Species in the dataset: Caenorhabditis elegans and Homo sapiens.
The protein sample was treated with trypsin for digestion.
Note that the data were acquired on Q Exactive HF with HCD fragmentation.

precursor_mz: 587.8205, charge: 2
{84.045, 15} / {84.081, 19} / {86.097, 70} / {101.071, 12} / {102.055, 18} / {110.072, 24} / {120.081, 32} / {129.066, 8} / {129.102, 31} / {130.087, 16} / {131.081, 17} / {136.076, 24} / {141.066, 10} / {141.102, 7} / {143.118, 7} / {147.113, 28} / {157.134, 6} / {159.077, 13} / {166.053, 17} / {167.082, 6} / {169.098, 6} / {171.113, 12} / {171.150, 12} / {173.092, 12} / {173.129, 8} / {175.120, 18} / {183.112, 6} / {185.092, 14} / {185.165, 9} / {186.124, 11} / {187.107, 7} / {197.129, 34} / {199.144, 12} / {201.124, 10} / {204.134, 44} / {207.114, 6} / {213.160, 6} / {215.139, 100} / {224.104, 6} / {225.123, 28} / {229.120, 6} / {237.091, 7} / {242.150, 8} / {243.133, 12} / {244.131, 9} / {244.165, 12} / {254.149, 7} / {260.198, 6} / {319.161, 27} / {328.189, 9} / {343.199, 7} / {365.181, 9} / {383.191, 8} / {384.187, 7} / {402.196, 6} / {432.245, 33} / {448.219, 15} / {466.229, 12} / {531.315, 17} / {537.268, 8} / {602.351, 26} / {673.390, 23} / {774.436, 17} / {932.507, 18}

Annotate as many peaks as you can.
215.14 = a2, 86.10 = imm L/I, 204.13 = y2, 432.25 = y4, 129.10 = y1-H2O, 147.11 = y1, 225.12 = b2-H2O, 319.16 = y3, 602.35 = y6, 673.39 = y7, 84.08 = imm K-NH3, 102.06 = a1, 932.51 = y10, 774.44 = y8, 131.08 = GT-CO internal, 531.32 = y5, 130.09 = y1-NH3, 84.05 = imm E-H2O, 159.08 = GT internal, 243.13 = b2, 173.09 = TA internal, 171.11 = LG internal, 186.12 = y2-H2O, 141.07 = GT-H2O internal, 201.12 = LD-CO internal, 328.19 = y7-H2O++, 185.17 = VL-CO internal, 244.13 = TAA internal, 242.15 = AAV internal, 383.19 = b4-H2O, 187.11 = y2-NH3, 143.12 = LG-CO internal, 343.20 = TAAV internal, 213.16 = VL internal, 229.12 = LD internal

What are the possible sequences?
ELGTTAAVLDGK [0.99]

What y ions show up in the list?
y1, y2, y3, y4, y5, y6, y7, y8 and y10.

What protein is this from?
Domain of unknown function WSN domain-containing protein (CELE_M70.1, U4PFG4, Caenorhabditis elegans), residues 357 to 368.